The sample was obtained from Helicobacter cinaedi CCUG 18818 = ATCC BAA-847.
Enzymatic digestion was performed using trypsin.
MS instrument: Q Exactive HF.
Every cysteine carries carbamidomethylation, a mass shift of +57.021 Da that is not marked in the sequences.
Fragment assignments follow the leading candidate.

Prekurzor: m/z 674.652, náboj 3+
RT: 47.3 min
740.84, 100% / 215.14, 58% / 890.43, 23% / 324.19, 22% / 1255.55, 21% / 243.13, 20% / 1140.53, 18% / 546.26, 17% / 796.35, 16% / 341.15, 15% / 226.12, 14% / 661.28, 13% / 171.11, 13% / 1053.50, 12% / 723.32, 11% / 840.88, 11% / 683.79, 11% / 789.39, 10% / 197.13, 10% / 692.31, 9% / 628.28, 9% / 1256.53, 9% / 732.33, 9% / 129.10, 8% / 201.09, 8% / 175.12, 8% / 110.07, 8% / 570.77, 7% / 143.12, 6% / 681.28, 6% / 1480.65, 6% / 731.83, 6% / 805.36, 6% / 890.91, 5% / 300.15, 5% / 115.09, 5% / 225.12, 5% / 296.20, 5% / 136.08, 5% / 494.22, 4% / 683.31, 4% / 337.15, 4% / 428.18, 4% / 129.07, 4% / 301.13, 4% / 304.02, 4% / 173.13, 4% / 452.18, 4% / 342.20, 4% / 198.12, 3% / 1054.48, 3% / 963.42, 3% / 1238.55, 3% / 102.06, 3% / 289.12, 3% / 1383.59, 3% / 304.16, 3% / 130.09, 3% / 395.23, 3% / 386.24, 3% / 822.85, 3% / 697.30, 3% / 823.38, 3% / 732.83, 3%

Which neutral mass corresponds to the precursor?
Multiplying (m/z − 1.00728) by 3 gives a neutral mass of 2020.934 Da.

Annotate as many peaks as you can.
175.12 -> y1 +R, 304.16 -> y2 +E, 546.26 -> y4 +NQ, 661.28 -> y5 +D, 789.39 -> y6 +K, 890.43 -> y7 +T, 1053.50 -> y8 +Y, 1140.53 -> y9 +S, 570.77 -> y9(2+), 1255.55 -> y10 +D, 628.28 -> y10(2+), 692.31 -> y11(2+) +Q, 1480.65 -> y12 +P, 740.84 -> y12(2+), 805.36 -> y13(2+) +E, 840.88 -> y14(2+) +A, 243.13 -> b2 +EI, 342.20 -> b3 +V, 683.31 -> y11-H2O(2+), 683.79 -> y11-NH3(2+), 731.83 -> y12-H2O(2+), 796.35 -> y13-H2O(2+), 225.12 -> b2-H2O, 324.19 -> b3-H2O, 395.23 -> b4-H2O, 102.06 -> a1, 215.14 -> a2, 143.12 -> internal VA-CO, 171.11 -> internal VA, 198.12 -> internal PQ-CO, 201.09 -> internal AE, 226.12 -> internal PQ, 300.15 -> internal VAE, 341.15 -> internal PQD, 428.18 -> internal PQDS, 136.08 -> imm(Y), 732.33 -> y12-H2O(2+) isotope

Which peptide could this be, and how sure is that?
EIVAEPQDSYTKDNQER - 99%

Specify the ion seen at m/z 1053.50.
m/z 1053.50 corresponds to y8, i.e. the last 8 residues (YTKDNQER), charge 1+.

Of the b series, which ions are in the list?
b2 and b3.

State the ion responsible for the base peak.
That's y12(2+) at m/z 740.84, in other words the last 12 residues (PQDSYTKDNQER), charge 2+.

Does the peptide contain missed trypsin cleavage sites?
Missed after K12; count 1.